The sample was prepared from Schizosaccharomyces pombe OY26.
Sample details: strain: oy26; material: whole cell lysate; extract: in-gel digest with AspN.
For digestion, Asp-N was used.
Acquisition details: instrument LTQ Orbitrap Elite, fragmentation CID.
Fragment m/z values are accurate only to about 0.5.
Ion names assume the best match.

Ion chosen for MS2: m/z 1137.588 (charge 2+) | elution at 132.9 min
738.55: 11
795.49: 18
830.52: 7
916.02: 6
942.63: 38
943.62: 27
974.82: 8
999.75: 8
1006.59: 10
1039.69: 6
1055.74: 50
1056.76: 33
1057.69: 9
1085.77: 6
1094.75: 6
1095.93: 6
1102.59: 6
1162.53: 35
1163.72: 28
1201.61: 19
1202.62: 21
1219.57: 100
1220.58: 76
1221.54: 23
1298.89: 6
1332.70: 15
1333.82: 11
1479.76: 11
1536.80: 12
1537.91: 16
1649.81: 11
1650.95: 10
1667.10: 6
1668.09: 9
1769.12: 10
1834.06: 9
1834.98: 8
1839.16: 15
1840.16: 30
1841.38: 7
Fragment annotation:
1162.53	y11
1219.57	y12 +G
1332.70	y13 +L
1479.76	y14 +F
1536.80	y15 +G
1649.81	y16 +L
1834.06	y18 +LA
738.55	b7
795.49	b8 +G
942.63	b9 +F
1055.74	b10 +L
1667.10	b16
1839.16	b18 +TA
1201.61	y12-H2O
1202.62	y12-NH3
1094.75	b11-H2O
943.62	b9 isotope
1056.76	b10 isotope
1163.72	y11 isotope
1220.58	y12 isotope
1333.82	y13 isotope
1650.95	y16 isotope
1834.98	y18 isotope
Suggested sequence: DLVILALGFLGPEEQATAGM(ox)NV (probable, 90%)
Formula: C101H164N24O33S; Theoretical neutral mass: 2273.1613 Da; Matched intensity: 77%; Bond coverage: 9 of 21; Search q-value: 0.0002; Source protein: Glutamate synthase [NADH] (glt1, Q9C102); Taxon: Schizosaccharomyces pombe; Precursor neutral mass: 2273.161 Da